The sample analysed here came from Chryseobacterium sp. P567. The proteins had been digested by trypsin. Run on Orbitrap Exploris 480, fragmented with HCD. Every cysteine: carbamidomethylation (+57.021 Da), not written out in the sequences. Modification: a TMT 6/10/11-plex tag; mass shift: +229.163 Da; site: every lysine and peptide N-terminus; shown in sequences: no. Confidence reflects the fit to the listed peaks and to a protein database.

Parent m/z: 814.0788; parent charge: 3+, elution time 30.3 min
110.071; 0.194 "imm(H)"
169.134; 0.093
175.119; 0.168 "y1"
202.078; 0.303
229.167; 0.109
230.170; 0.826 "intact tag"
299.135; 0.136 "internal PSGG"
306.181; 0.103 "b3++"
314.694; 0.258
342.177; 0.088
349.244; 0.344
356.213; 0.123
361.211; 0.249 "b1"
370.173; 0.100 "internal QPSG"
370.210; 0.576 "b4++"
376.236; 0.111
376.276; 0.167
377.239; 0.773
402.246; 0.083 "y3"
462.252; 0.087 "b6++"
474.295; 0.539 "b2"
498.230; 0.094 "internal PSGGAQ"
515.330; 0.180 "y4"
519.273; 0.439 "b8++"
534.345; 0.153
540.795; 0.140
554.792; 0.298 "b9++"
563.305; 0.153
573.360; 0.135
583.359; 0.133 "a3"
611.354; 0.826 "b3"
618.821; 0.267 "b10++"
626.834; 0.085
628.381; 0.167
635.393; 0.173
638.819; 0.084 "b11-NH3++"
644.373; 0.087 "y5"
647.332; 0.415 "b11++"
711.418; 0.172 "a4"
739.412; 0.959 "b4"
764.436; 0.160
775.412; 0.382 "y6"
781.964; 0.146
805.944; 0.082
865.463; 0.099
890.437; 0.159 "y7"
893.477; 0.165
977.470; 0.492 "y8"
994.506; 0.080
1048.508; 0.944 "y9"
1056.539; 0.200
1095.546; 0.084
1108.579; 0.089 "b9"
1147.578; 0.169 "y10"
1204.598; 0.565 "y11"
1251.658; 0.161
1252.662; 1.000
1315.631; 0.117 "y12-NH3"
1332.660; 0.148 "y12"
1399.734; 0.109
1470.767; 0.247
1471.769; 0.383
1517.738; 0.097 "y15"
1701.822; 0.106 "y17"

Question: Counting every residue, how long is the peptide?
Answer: Residues: 21.

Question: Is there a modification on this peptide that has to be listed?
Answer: No, there is none to report.

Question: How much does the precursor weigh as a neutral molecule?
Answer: It comes to 2439.215 Da, via (m/z − 1.00728) × 3.

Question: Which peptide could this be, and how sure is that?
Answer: {"MIHQPSGGAQGVASDMEINLR": "99%"}

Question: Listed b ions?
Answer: b1, b2, b3, b4, b6, b8, b9, b10 and b11.

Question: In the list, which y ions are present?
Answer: y1, y3, y4, y5, y6, y7, y8, y9, y10, y11, y12, y15 and y17.

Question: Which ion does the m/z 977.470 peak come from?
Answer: The peak at m/z 977.470 is the ion y8, which here means the last 8 residues (SDMEINLR), charge 1+.